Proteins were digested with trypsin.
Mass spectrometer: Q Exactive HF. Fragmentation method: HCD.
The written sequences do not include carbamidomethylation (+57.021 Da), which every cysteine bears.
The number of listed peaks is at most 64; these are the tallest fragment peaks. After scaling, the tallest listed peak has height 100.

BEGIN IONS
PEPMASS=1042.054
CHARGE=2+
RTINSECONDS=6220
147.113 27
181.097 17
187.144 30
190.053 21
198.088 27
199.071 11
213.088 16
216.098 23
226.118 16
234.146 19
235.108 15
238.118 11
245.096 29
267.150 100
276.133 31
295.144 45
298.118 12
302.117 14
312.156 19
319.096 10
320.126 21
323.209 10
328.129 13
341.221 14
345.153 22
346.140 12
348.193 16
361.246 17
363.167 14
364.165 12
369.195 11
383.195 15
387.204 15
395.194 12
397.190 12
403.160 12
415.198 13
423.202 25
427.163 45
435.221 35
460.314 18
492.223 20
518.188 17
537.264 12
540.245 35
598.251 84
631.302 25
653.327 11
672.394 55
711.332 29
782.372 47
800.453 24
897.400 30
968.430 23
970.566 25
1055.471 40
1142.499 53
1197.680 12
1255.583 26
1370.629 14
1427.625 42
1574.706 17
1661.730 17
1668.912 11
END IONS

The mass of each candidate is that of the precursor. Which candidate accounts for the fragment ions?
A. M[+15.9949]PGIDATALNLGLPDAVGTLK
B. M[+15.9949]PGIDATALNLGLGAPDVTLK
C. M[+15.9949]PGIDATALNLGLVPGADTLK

Option B, M[+15.9949]PGIDATALNLGLGAPDVTLK. The counts of b and y ions that match are 9 for A, 11 for B and 9 for C.

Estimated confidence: confident, 98%
Interpreted peaks: 147.113 y1, 181.097 b2-CH4SO, 238.118 b3-CH4SO, 245.096 b2, 302.117 b3, 361.246 y3, 387.204 a4, 397.190 b4-H2O, 415.198 b4, 460.314 y4, 537.264 b6-CH4SO, 672.394 y6, 800.453 y8, 970.566 y10, 1197.680 y12, 1668.912 y17